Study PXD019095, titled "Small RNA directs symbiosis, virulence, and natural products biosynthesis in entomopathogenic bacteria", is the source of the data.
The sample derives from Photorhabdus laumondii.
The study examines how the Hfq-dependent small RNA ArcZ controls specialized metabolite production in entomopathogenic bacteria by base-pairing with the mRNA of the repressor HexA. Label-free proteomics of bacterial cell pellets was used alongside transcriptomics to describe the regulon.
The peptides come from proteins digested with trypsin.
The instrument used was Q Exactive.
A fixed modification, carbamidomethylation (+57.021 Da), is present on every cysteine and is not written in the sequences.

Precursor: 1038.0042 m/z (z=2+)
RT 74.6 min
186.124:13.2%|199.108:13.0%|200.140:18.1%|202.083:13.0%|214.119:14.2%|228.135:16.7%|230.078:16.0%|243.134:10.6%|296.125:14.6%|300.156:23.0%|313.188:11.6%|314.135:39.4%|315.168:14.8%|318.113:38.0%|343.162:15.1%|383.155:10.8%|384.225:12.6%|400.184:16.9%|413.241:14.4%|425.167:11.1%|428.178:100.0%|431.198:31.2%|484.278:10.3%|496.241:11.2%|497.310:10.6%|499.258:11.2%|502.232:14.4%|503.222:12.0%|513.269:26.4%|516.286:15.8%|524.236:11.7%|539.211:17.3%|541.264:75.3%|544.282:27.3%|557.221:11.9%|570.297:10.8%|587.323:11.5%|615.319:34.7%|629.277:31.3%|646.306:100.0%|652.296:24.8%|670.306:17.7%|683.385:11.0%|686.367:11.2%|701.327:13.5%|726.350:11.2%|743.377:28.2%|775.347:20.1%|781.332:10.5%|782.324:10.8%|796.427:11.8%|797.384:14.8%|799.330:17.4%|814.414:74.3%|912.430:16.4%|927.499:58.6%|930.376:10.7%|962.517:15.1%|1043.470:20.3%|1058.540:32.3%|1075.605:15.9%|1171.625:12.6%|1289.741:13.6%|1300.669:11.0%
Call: MGELLAQAIMLEEPTDNIS [confident, 99%]
Modified residues: none
Chemical formula: C88H147N21O32S2
Theoretical neutral mass: 2073.9962 Da
Mass error: -1.2 ppm
Explained intensity: 63%
Bonds covered: 11 of 18
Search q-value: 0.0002
Observed mass: 2073.994 Da
Fragment matches:
428.178: int PTDN
646.306: y6
541.264: int PTDNI
814.414: b8
927.499: b9
314.135: int PTD
318.113: b3
615.319: b6
1058.540: b10
629.277: y6-NH3
431.198: b4
743.377: b7
544.282: b5
300.156: int GEL
775.347: y7
516.286: a5
343.162: int DNI
797.384: b8-NH3
315.168: y3-H2O
296.125: int PTD-H2O
413.241: int GELL
1171.625: b11
384.225: int LAQA
503.222: int MLEE
313.188: int LAQ
587.323: a6
726.350: b7-NH3
1300.669: b12